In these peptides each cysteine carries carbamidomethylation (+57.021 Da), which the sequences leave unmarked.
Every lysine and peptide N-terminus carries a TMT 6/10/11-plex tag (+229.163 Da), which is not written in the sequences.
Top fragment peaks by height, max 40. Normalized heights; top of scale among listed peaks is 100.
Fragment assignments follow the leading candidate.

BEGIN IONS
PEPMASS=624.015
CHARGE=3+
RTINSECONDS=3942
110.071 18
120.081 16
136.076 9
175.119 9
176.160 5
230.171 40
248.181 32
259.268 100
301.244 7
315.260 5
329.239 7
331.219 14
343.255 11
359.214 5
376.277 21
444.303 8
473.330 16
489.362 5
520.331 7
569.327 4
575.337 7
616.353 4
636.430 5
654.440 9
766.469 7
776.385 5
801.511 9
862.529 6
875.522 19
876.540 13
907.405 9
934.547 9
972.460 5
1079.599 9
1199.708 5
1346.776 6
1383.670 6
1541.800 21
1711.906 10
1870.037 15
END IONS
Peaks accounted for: 175.119 (y1), 972.460 (y7), 1541.800 (y10), 329.239 (b1), 1199.708 (b7), 1346.776 (b8), 301.244 (a1), 1870.037 (prec), 120.081 (F immonium), 230.171 (cleaved tag)
Suggested sequence: VPKDETAFFW[+15.9949]R 0.40

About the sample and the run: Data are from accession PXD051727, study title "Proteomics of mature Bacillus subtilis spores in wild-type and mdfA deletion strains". Material from Bacillus subtilis PY79 was analysed. Recorded for this sample: strain: PY79; material: mature spores; extract: high pH reversed-phase peptide fraction; fraction: 6. The proteins were cleaved with trypsin. Which instrument? Orbitrap Fusion.